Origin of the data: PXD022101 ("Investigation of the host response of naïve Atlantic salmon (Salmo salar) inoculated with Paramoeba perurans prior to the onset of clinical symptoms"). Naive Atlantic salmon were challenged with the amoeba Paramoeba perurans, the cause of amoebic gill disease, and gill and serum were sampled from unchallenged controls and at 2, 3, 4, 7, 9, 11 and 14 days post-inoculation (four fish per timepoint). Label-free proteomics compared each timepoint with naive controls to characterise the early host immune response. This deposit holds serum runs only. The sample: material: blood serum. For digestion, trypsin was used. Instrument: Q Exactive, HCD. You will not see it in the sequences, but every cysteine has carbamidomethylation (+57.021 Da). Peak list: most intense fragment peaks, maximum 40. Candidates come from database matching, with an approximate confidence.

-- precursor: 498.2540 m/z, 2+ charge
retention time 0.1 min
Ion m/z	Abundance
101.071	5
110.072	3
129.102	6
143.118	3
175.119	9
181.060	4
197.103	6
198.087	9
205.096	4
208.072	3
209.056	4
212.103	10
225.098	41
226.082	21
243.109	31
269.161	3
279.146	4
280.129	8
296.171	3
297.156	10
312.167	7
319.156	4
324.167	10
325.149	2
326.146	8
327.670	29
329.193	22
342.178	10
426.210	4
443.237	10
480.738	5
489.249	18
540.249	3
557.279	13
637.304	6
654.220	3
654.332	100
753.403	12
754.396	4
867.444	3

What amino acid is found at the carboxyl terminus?
Arginine, R.

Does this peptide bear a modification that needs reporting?
No, there is none to report.

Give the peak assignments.
m/z 175.119: y1 +R
m/z 329.193: y3 +PG
m/z 443.237: y4 +N
m/z 557.279: y5 +N
m/z 279.146: y5++
m/z 654.332: y6 +P
m/z 327.670: y6++
m/z 753.403: y7 +V
m/z 867.444: y8 +N
m/z 243.109: b2 +QN
m/z 342.178: b3 +V
m/z 312.167: y3-NH3
m/z 426.210: y4-NH3
m/z 540.249: y5-NH3
m/z 637.304: y6-NH3
m/z 319.156: y6-NH3++
m/z 225.098: b2-H2O
m/z 226.082: b2-NH3
m/z 324.167: b3-H2O
m/z 325.149: b3-NH3
m/z 101.071: a1
m/z 489.249: p-H2O++
m/z 212.103: internal PN
m/z 326.146: internal PNN

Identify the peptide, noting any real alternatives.
QNVPNNPGR (prob. 99%)

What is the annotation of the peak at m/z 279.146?
It is y5++ at m/z 279.146: the last 5 residues (NNPGR), charge 2+.

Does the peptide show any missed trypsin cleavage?
Missed cleavages: none.